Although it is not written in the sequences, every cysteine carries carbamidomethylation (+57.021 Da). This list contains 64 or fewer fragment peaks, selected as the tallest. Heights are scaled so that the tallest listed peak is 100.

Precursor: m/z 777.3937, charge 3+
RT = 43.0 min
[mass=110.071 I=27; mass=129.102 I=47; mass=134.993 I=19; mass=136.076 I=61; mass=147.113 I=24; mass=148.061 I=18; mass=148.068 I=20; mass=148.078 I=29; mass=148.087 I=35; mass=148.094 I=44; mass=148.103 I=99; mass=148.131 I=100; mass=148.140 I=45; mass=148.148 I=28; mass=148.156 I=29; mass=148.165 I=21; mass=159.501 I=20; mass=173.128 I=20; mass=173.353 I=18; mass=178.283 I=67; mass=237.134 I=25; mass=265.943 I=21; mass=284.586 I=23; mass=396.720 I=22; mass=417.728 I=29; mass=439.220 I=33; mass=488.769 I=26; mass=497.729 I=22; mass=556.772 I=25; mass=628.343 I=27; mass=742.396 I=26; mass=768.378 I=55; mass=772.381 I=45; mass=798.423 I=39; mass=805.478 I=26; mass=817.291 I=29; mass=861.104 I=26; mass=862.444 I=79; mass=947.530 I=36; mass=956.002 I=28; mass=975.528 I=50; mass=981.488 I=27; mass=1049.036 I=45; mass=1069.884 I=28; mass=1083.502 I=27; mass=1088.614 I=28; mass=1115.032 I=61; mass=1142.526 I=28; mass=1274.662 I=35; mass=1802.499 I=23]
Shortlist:
#1 KRVEDAYILTCNVSLEYEK	probable
Formula: C102H164N26O34S
Monoisotopic mass: 2329.1624 Da
Share of listed intensity explained: 26%
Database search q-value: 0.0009
Source protein: T-complex protein 1 subunit zeta (CCT6A, P40227)
Location: 223-241
Peak assignments:
129.102  y1-H2O
136.076  imm Y
147.113  y1
439.220  y3
628.343  b5
768.378  y6
862.444  b7
947.530  a8
975.528  b8
981.488  y8
1088.614  b9

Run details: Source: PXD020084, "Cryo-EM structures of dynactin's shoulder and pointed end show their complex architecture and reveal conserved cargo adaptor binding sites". The biological source of the sample is Homo sapiens. Conditions of this sample: run type: fraction series; material: purified dynactin complex from brain; treatment: BS3 crosslinking; dose: 1.5 mM BS3; time: 2 hours crosslinking at 4 °C; extract: strong cation exchange crosslink enrichment; fraction: SCX fractions 24-27. Digest: trypsin. Instrument: Orbitrap Fusion Lumos.